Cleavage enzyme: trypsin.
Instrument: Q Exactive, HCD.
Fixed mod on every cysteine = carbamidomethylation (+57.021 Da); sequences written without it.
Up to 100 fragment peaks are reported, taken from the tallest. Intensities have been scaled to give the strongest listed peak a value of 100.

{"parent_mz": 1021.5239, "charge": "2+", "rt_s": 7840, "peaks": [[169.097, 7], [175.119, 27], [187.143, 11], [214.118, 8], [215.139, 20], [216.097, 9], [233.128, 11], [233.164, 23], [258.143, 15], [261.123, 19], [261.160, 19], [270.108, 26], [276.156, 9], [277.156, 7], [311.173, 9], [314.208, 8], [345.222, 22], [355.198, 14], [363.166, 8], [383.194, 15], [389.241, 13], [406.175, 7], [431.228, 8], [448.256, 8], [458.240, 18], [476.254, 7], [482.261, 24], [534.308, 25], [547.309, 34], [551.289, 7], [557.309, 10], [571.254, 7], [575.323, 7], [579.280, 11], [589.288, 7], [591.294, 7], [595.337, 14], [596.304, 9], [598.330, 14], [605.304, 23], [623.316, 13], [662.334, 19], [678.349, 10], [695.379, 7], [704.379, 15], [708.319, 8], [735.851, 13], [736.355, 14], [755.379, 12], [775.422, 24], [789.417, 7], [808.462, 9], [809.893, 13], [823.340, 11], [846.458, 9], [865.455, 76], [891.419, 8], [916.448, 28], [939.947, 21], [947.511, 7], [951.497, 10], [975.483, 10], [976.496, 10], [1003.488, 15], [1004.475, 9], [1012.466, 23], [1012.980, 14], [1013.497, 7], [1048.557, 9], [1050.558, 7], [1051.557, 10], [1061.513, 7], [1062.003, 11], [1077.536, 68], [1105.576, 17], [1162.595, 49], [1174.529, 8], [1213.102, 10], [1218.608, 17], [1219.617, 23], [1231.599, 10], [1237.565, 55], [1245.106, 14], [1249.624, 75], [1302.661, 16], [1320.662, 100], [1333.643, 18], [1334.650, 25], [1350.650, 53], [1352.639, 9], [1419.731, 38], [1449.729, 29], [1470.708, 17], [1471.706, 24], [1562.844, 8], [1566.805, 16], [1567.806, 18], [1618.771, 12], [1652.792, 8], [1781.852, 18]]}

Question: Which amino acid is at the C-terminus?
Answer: Lysine, symbol K.

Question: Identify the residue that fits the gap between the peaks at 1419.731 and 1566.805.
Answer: The two peaks differ by 147.074; this matches phenylalanine (F), residue mass 147.068.

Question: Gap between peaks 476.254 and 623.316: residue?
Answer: The interval measures 147.062 and matches phenylalanine (F), residue mass 147.068.

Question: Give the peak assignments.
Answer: 1320.662 y14 | 1249.624 y13 | 1077.536 b12-H2O | 1162.595 y12 | 1419.731 y15 | 547.309 y5 | 775.422 y7 | 233.164 a2 | 605.304 b6-H2O | 261.160 b2 | 662.334 y6 | 1567.806 y16 isotope | 458.240 b5-H2O | 1105.576 y11 | 1566.805 y16 | 1302.661 y14-H2O | 258.143 y2-H2O | 704.379 b7-H2O | 623.316 b6 | 389.241 y3 | 976.496 b11-H2O | 1231.599 y13-H2O | 276.156 y2 | 1048.557 y10 | 216.097 int GGT | 846.458 y8 | 363.166 int GGTF | 448.256 a5 | 476.254 b5 | 947.511 y9

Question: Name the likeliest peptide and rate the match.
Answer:
- FLGGTFVASGGTTALDSAIEK, probability 99%

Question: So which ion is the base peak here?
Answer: m/z 1320.662 is due to y14, that is, the last 14 residues (ASGGTTALDSAIEK), charge 1+.

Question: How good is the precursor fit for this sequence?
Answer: We calculate m/z 1021.5257, so the error is -1.7 ppm.

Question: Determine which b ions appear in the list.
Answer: b2, b5 and b6.

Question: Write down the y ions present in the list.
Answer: y2, y3, y5, y6, y7, y8, y9, y10, y11, y12, y13, y14, y15 and y16.